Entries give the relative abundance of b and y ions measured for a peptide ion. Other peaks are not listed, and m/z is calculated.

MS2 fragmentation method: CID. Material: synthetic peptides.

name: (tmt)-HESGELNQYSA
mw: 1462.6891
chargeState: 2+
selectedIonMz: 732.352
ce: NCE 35
productMz: [340.150, 367.229, 441.730, 468.209, 496.272, 498.751, 562.780, 582.252, 583.304, 640.325, 644.312, 687.828, 695.336, 769.368, 881.400, 882.452, 968.432, 996.495, 1097.475, 1124.553, 1287.617]
RelativeIntensity: [2, 2, 2, 1, 4, 9, 99, 4, 3, 2, 100, 49, 3, 10, 1, 15, 2, 13, 1, 13, 1]
ion: ["y3+", "b1+", "b6++", "y4+", "b2+", "b7++", "b8++", "y5+", "b3+", "b4+", "b9++", "b10++", "y6+", "b5+", "y8+", "b6+", "y9+", "b7+", "y10+", "b8+", "b9+"]

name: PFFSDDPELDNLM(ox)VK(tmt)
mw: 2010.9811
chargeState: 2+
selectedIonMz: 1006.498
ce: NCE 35
productMz: [376.276, 392.197, 475.344, 594.256, 603.834, 622.380, 652.360, 709.283, 709.874, 735.464, 806.336, 849.507, 884.437, 935.378, 957.971, 964.534, 1048.462, 1077.618, 1163.489, 1206.660, 1277.532, 1303.713, 1390.616, 1418.740, 1533.767, 1537.651, 1620.799, 1636.720]
RelativeIntensity: [35, 4, 13, 17, 4, 9, 9, 52, 17, 9, 4, 30, 13, 9, 9, 39, 13, 17, 13, 4, 4, 100, 4, 17, 4, 4, 9, 13]
ion: ["y1+", "b3+", "y2+", "b5+", "y8++", "y3+", "y9++", "b6+", "y10++", "y4+", "b7+", "y5+", "y13++", "b8+", "y14++", "y6+", "b9+", "y7+", "b10+", "y8+", "b11+", "y9+", "b12+", "y10+", "y11+", "b13+", "y12+", "b14+"]

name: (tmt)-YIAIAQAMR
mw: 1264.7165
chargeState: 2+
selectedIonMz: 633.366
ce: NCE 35
productMz: [288.650, 306.159, 345.192, 377.197, 380.710, 393.234, 437.252, 505.255, 506.318, 576.292, 577.355, 689.376, 690.439, 760.413, 761.476, 873.497, 889.534, 960.572, 1091.612]
RelativeIntensity: [2, 4, 4, 8, 1, 76, 6, 14, 49, 38, 72, 34, 97, 92, 74, 100, 35, 46, 20]
ion: ["y5++", "y2+", "y6++", "y3+", "y7++", "b1+", "y8++", "y4+", "b2+", "y5+", "b3+", "y6+", "b4+", "y7+", "b5+", "y8+", "b6+", "b7+", "b8+"]

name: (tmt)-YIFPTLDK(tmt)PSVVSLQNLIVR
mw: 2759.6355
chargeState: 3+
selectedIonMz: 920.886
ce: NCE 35
productMz: [393.234, 506.318, 614.398, 653.386, 718.931, 742.457, 767.458, 810.974, 841.530, 851.486, 855.541, 860.508, 899.043, 910.042, 942.573, 953.558, 955.585, 964.570, 1006.109, 1010.100, 1041.641, 1054.636, 1074.130, 1079.597, 1128.170, 1131.151, 1140.710, 1184.712, 1187.693, 1227.742, 1244.235, 1293.769, 1324.795, 1436.855, 1682.053]
RelativeIntensity: [13, 20, 2, 22, 34, 2, 1, 5, 100, 4, 4, 6, 6, 5, 8, 3, 2, 3, 1, 3, 8, 40, 3, 55, 30, 4, 3, 19, 6, 2, 5, 7, 24, 1, 2]
ion: ["b1+", "b2+", "y5+", "b3+", "b8++", "y6+", "b9++", "b10++", "y13++", "b5+", "y7+", "b11++", "y14++", "b12++", "y8+", "b13++", "y15++", "b6+", "y16++", "b14++", "y9+", "y17++", "b15++", "b7+", "y18++", "b16++", "y10+", "y19++", "b17++", "y11+", "b18++", "b19++", "y12+", "b8+", "y13+"]

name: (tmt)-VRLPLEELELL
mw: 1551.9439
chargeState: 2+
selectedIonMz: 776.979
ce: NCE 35
productMz: [245.186, 469.305, 533.827, 590.369, 612.864, 616.355, 654.890, 695.477, 711.432, 745.398, 937.603, 1066.646, 1179.730, 1308.772]
RelativeIntensity: [2, 3, 4, 6, 1, 2, 100, 2, 54, 7, 2, 2, 2, 11]
ion: ["y2+", "b6++", "b7++", "b8++", "y10++", "y5+", "b9++", "b4+", "b10++", "y6+", "b6+", "b7+", "b8+", "b9+"]

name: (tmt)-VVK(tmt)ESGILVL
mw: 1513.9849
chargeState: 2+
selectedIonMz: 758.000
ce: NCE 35
productMz: [329.239, 428.307, 501.323, 529.834, 586.376, 642.918, 692.452, 914.608, 1058.661, 1087.692, 1171.745, 1186.761, 1284.829]
RelativeIntensity: [2, 1, 4, 22, 61, 81, 100, 2, 2, 1, 3, 3, 1]
ion: ["b1+", "b2+", "b5++", "b6++", "b7++", "b8++", "b9++", "b4+", "b6+", "y8+", "b7+", "y9+", "b8+"]

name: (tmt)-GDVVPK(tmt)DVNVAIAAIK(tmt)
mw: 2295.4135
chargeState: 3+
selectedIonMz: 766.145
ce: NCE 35
productMz: [287.192, 376.276, 402.219, 489.360, 501.287, 527.837, 560.397, 585.350, 600.355, 631.434, 634.884, 691.906, 741.440, 744.518, 776.959, 815.555, 833.501, 849.040, 869.019, 898.574, 904.538, 914.624, 948.108, 961.080, 1005.622, 1028.667, 1127.735, 1169.693, 1242.762, 1697.073]
RelativeIntensity: [1, 22, 24, 20, 13, 6, 27, 100, 26, 43, 14, 40, 40, 25, 42, 33, 40, 33, 48, 10, 24, 9, 28, 7, 3, 11, 22, 2, 2, 1]
ion: ["b1+", "y1+", "b2+", "y2+", "b3+", "b6++", "y3+", "b7++", "b4+", "y4+", "b8++", "b9++", "b10++", "y5+", "b11++", "y6+", "b12++", "y12++", "b13++", "y13++", "b14++", "y7+", "y14++", "b15++", "y15++", "y8+", "y9+", "b7+", "y10+", "y12+"]

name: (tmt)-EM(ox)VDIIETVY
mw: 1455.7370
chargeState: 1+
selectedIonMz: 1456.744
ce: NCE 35
productMz: [506.248, 605.317, 720.344, 833.428, 946.512, 1075.554, 1176.602, 1275.670]
RelativeIntensity: [4, 8, 54, 46, 68, 78, 68, 100]
ion: ["b2+", "b3+", "b4+", "b5+", "b6+", "b7+", "b8+", "b9+"]